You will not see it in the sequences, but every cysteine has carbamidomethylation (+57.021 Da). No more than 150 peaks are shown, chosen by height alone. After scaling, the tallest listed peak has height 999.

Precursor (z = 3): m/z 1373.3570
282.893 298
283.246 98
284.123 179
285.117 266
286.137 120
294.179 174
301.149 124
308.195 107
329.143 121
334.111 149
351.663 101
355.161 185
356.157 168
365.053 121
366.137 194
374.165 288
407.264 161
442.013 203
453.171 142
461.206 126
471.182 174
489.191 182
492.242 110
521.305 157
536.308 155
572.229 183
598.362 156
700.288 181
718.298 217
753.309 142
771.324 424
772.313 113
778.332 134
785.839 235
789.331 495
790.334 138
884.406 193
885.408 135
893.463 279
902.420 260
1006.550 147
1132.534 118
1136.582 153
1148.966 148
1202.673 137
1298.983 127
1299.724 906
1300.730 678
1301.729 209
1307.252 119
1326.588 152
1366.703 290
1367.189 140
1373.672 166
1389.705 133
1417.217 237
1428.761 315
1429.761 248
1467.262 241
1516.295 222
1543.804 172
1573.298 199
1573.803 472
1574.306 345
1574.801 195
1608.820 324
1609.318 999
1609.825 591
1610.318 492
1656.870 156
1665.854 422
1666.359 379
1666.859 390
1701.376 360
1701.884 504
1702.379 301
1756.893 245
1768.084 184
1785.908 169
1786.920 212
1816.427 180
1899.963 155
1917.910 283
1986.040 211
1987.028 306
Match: SGSAADTQAIADVVTYQLGFHSIELDEPPLVETAANLFK (prob. 90%)
Mods: none
Monoisotopic mass: 4117.0532 Da
Error: -1.0 ppm
Protein: Proteasome subunit beta (PSMB6, A0A671TWV3)
Residues: 79-117
Neutral mass: 4117.049 Da
Order not shown by the fragments: S1-A5, T7-Q8, D12-H21, S22-I23, P29-V31, E32-A35, F38-K39
Fragment matches:
ion	m/z
b4-H2O	285.117
int ADV	286.137
y2	294.179
int TQA	301.149
int PPL	308.195
b5-H2O	356.157
b5	374.165
y3	407.264
b6-H2O	471.182
b6	489.191
int VTYQ	492.242
y4	521.305
int PPLVE	536.308
b7-H2O	572.229
b8-H2O	700.288
b8	718.298
b9-H2O	771.324
b9-NH3	772.313
b9	789.331
b9 isotope	790.334
b10-H2O	884.406
b10-H2O isotope	885.408
y8	893.463
b10	902.420
y11	1202.673
y12	1299.724
y12 isotope	1300.730
y12 2nd isotope	1301.729
y13	1428.761
y13 isotope	1429.761
y14	1543.804
y28^2	1573.298
y28^2 isotope	1573.803
y28^2 2nd isotope	1574.306
y28^2 3rd isotope	1574.801
y29^2	1608.820
y29^2 isotope	1609.318
y29^2 2nd isotope	1609.825
y29^2 3rd isotope	1610.318
y15	1656.870
y16	1785.908
y16 isotope	1786.920
y35-NH3^2	1899.963
y18	1986.040
y18 isotope	1987.028

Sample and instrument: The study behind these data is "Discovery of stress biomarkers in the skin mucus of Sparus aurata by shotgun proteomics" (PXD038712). Organism(s): Sparus aurata. Experimental condition: material: skin mucus; treatment: hypoxia. The proteins underwent trypsin digestion. Mass spectrometer used: Q Exactive.